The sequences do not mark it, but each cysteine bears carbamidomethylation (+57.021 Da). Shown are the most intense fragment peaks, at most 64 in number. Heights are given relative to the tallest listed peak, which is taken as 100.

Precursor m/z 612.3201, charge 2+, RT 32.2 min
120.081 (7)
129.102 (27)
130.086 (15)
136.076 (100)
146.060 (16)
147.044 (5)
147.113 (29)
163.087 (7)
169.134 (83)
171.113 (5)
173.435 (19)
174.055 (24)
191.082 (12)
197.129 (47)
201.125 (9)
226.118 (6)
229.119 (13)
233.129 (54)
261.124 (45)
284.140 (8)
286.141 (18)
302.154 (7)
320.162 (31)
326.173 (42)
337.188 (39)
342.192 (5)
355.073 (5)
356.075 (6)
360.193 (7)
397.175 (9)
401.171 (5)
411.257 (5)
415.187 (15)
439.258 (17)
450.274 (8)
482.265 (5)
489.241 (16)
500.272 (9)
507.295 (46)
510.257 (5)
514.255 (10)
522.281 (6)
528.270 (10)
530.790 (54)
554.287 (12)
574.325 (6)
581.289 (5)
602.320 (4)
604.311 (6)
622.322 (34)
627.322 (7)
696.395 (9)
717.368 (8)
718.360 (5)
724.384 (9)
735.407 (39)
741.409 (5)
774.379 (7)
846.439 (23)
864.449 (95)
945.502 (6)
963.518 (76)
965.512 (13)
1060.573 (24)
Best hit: YPVEIDGLW[+3.9949]K
Probability correct: 0.90
PTMs: oxidation to kynurenine on W9 | Elemental formula: C58H86N12O17 | Precursor error: +1.8 ppm | Share of listed intensity explained: 81% | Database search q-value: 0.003 | Source protein: MORN repeat protein (HMPREF0397_0213, D5RAH8) | Order not fixed by the main ion series: none
Assigned peaks: Imm-Y (136.076) | y7 (864.449) | internal PV-CO (169.134) | y8 (963.518) | y9++ (530.790) | a2 (233.129) | internal PV (197.129) | y4 (507.295) | b2 (261.124) | internal PVE (326.173) | y6 (735.407) | y2 (337.188) | y5 (622.322) | y2-NH3 (320.162) | y1 (147.113) | y1-H2O (129.102) | y9 (1060.573) | y7-H2O (846.439) | internal IDG (286.141) | internal PVEI (439.258) | b4 (489.241) | internal EIDG (415.187) | y1-NH3 (130.086) | internal VE (229.119) | internal PVEID (554.287) | internal VE-CO (201.125) | y3 (450.274) | b3 (360.193) | a5 (574.325) | y9-NH3++ (522.281) | y8-H2O (945.502) | y5-H2O (604.311) | internal GL (171.113) | y8++ (482.265) | b5 (602.320)

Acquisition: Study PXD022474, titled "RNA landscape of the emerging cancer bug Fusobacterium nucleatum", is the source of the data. The sample was sourced from Fusobacterium nucleatum subsp. nucleatum ATCC 23726. Conditions of this sample: strain: ATCC 23726. The proteins underwent trypsin digestion. Acquired on Orbitrap Fusion with HCD.